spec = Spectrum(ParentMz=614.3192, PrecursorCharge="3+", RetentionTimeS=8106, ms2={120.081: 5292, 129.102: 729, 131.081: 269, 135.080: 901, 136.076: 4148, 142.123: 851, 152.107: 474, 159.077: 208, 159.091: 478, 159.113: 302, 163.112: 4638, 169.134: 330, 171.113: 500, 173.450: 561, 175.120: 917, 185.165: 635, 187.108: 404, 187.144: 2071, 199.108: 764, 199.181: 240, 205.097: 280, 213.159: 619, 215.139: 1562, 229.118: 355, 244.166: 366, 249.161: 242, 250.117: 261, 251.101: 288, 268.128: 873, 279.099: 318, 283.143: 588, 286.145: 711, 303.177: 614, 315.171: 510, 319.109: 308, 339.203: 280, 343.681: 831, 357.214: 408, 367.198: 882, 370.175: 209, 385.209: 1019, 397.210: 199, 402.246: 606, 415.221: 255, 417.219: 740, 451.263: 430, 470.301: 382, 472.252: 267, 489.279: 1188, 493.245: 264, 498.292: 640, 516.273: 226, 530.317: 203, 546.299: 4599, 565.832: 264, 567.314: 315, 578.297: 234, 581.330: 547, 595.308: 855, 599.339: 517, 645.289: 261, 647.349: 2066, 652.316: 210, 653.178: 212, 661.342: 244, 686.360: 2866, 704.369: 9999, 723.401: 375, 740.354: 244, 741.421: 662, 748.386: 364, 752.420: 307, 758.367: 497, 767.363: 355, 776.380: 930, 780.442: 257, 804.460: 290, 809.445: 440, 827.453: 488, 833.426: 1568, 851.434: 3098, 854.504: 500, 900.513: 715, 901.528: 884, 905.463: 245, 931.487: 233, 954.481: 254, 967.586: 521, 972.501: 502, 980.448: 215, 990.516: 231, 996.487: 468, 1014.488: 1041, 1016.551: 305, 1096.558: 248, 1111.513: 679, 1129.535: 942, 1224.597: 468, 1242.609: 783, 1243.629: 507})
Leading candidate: LTPTSVLDYFGTGSVQR (prob. 99%)
Mods: none
Calculated monoisotopic mass: 1839.9367 Da
Error: -0.5 ppm
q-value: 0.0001
Precursor neutral mass: 1839.936 Da
Order taken from the database: L1-T2, P3-V6
Ion assignments: 704.369: y7+, 120.081: imm. F, 546.299: y5+, 136.076: imm. Y, 851.434: y8+, 686.360: y7-H2O+, 187.144: a2+, 647.349: y6+, 833.426: y8-H2O+, 215.139: b2+, 489.279: y4+, 1014.488: y9+, 385.209: int. PTSV, 1129.535: y10+, 175.120: y1+, 343.681: y7-H2O++, 1242.609: y11+, 199.108: int. TP, 417.219: y8-H2O++, 1111.513: y10-H2O+, 498.292: int. PTSVL, 185.165: int. VL-CO, 213.159: int. VL, 303.177: y2+, 402.246: y3+, 581.330: b6-H2O+, 599.339: b6+, 315.171: y6-H2O++, 972.501: b9-H2O+, 171.113: int. TP-CO, 827.453: b8+, 996.487: y9-H2O+, 1224.597: y11-H2O+, 809.445: b8-H2O+, 187.108: int. SV, 229.118: int. LD, 279.099: int. DY, 159.113: int. SV-CO, 251.101: int. DY-CO, 205.097: int. FG, 131.081: int. GT-CO, 472.252: y4-NH3+, 415.221: int. SVLD, 990.516: b9+, 159.077: int. GT

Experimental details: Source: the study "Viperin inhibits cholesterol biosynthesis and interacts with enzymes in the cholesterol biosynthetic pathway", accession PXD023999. The origin of the sample is Homo sapiens. Experimental condition: strain: HEK293T; material: cells; genotype: 3x-FLAG empty vector; treatment: anti-FLAG pull-down; extract: anti-FLAG immunoprecipitation. Proteolysis: trypsin. Which instrument and fragmentation? Orbitrap Fusion and HCD.